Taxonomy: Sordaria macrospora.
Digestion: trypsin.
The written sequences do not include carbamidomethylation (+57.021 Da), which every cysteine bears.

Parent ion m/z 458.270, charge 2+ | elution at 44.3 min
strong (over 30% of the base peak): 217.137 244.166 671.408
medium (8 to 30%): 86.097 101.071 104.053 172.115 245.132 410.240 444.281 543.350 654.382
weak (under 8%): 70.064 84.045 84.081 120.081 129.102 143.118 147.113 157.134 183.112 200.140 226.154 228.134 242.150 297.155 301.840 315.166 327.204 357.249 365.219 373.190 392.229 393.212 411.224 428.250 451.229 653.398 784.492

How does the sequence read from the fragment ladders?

With m/z 458.270 and charge 2+, the precursor has a neutral mass of 914.525 Da.

y series, C-terminal residue first, counted from water plus a proton (19.018):
y1 147.113: +128.095 = K
y2 244.166: +97.053 = P
y3 357.249: +113.083 = L/I
y4 444.281: +87.032 = S
y5 543.350: +99.069 = V
y6 671.408: +128.058 = Q
y7 784.492: +113.084 = L/I
Whole peptide (MH+) minus the last y ion: 131.04 = M

b ions: N-terminus first, starting mass one proton (1.007):
b2 245.132: +244.125 = possibly F + P, or L/I + M
b3 373.190: +128.058 = Q

Matched peptide: MIQVSLPK. Calculated mass: 914.526 Da. The mass differences alone cannot distinguish L from I.

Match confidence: 99%
Assigned peaks:
- P immonium, 70.06
- Q-17 immonium, 84.05
- K-17 immonium, 84.08
- L/I immonium, 86.10
- Q immonium, 101.07
- M immonium, 104.05
- y1-18, 129.10
- y1, 147.11
- internal QV-28, 200.14
- a2, 217.14
- y2-18, 226.15
- internal QV, 228.13
- internal IQ, 242.15
- y2, 244.17
- b2, 245.13
- internal QVS-18, 297.16
- internal QVS, 315.17
- y6-18^2+, 327.20
- y3, 357.25
- b3, 373.19
- internal IQVS, 428.25
- y4, 444.28
- y5, 543.35
- y6-18, 653.40
- y6-17, 654.38
- y6, 671.41
- y7, 784.49